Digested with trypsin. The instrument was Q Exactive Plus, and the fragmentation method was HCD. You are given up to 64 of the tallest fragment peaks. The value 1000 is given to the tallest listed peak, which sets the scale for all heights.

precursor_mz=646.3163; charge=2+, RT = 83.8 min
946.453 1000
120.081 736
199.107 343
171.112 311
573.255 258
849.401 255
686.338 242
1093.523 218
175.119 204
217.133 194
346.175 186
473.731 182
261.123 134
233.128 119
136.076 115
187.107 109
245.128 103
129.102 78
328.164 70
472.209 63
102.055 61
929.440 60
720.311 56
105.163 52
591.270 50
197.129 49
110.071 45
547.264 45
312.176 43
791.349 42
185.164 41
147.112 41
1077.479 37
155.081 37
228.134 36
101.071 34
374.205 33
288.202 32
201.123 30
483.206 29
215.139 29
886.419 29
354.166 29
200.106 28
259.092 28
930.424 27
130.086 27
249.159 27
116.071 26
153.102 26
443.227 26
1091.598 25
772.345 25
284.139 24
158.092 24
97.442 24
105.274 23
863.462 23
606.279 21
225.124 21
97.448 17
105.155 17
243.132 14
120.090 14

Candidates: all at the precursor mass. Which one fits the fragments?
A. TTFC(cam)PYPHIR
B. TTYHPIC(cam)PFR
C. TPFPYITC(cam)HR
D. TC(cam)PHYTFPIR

C
Per candidate, the matched b and y ions number 2 for A, 1 for B, 13 for C and 2 for D.

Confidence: secure
Marked peaks:
946.45,y7
120.08,Imm-F
199.11,b2
171.11,a2
573.26,y4
849.40,y6
686.34,y5
1093.52,y8
175.12,y1
217.13,int. PF-CO
346.18,b3
473.73,y7++
261.12,int. PY
233.13,int. PY-CO
136.08,Imm-Y
245.13,int. PF
328.16,b3-H2O
472.21,y3
197.13,int. IT-H2O
110.07,Imm-H
547.26,y8++
312.18,y2
374.21,int. PYI
215.14,int. IT
443.23,b4
772.35,int. PYITC(cam)H
158.09,y1-NH3